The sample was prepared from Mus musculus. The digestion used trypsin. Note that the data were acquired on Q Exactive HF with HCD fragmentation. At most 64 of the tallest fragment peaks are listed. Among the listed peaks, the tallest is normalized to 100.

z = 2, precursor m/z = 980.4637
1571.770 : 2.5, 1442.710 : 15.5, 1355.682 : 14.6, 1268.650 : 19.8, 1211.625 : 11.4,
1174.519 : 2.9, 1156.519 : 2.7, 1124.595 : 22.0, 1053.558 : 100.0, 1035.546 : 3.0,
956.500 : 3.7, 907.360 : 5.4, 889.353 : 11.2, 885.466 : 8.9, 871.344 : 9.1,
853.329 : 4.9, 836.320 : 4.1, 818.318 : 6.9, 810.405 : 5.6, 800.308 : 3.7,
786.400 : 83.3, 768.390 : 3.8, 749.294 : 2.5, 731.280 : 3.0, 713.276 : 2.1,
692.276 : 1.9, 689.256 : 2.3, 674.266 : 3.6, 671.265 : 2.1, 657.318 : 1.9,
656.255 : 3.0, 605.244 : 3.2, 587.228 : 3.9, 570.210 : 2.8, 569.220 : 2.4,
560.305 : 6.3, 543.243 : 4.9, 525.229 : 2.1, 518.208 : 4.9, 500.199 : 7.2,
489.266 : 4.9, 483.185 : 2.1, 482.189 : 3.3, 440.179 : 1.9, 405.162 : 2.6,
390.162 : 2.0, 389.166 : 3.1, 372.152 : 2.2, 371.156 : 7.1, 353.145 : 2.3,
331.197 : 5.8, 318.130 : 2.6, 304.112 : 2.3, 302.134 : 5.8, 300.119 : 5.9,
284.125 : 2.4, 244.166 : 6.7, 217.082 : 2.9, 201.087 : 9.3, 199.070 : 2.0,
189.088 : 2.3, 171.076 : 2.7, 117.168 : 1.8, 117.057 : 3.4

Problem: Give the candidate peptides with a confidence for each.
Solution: AETSESSGSAPAVPEASASPK
Posterior probability: 0.99
Competing matches: nothing close

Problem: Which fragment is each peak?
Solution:
int TS-H2O 171.076
int TS 189.088
int SE-H2O 199.070
b_2 201.087
int SE 217.082
y_2 244.166
b_3-H2O 284.125
int ETS-H2O 300.119
b_3 302.134
int SES 304.112
int ETS 318.130
y_3 331.197
b_4-H2O 371.156
b_4 389.166
int TSES 405.162
y_5 489.266
b_5-H2O 500.199
b_5 518.208
int PEASAS 543.243
y_6 560.305
b_6-H2O 587.228
b_6 605.244
b_7-H2O 674.266
b_7 692.276
b_8-H2O 731.280
b_8 749.294
y_8-H2O 768.390
y_8 786.400
b_9-H2O 818.318
b_9 836.320
y_9 885.466
b_10-H2O 889.353
b_10 907.360
y_10 956.500
y_11-H2O 1035.546
y_11 1053.558
y_12 1124.595
b_13-H2O 1156.519
b_13 1174.519
y_13 1211.625
y_14 1268.650
y_15 1355.682
y_16 1442.710
y_17 1571.770

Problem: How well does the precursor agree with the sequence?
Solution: A theoretical m/z of 980.4607 puts the error at +3.0 ppm.

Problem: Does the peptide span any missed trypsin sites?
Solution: No missed sites.